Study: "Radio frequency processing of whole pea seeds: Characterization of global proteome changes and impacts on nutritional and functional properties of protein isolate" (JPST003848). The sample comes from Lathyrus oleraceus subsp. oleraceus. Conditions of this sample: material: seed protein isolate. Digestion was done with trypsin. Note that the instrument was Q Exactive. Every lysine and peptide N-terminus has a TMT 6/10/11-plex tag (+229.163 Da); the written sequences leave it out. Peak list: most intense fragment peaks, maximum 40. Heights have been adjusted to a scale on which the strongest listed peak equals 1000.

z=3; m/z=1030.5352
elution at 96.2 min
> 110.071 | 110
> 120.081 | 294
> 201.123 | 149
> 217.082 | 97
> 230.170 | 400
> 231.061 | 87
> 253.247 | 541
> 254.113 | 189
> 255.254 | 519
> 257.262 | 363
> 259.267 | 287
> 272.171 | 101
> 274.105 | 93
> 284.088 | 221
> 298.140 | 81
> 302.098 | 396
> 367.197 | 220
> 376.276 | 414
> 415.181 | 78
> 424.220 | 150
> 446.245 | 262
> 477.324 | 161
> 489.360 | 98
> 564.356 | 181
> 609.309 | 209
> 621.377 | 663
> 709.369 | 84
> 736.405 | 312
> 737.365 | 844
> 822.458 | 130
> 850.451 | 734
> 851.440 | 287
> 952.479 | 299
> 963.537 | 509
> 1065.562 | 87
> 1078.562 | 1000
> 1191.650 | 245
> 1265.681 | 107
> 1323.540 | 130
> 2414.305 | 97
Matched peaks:
376.28: y(1) +K
477.32: y(2) +T
564.36: y(3) +S
621.38: y(4) +G
446.25: b(2) +TD
609.31: b(3) +Y
737.37: b(4) +Q
850.45: b(5) +L
963.54: b(6) +I
1078.56: b(7) +D
1191.65: b(8) +I
709.37: a(4)
822.46: a(5)
201.12: internal IS
217.08: internal SE
284.09: internal EDG-H2O
302.10: internal EDG
120.08: imm. F
230.17: intact tag
Candidates:
- TDYQLIDISEDGFVSLLTDNGSTK (0.85)
- TDYQLIDISEDGFVSLLTNDGSTK (0.05)
Two adjacent residues could be the other way round.
Modified residues: only the fixed ones | Molecular formula: C130[13C]8H219N29[15N]2O48 | Precursor error: -0.7 ppm | Matched intensity: 62% | Bonds covered: 11 of 23 | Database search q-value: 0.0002 | Source protein: Eukaryotic translation initiation factor 5A (KIW84_040257, A0A9D4X4R1) | Species: Pisum sativum | Observed mass: 3088.584 Da | Residues whose order the peaks leave open: T1-D2, S9-N20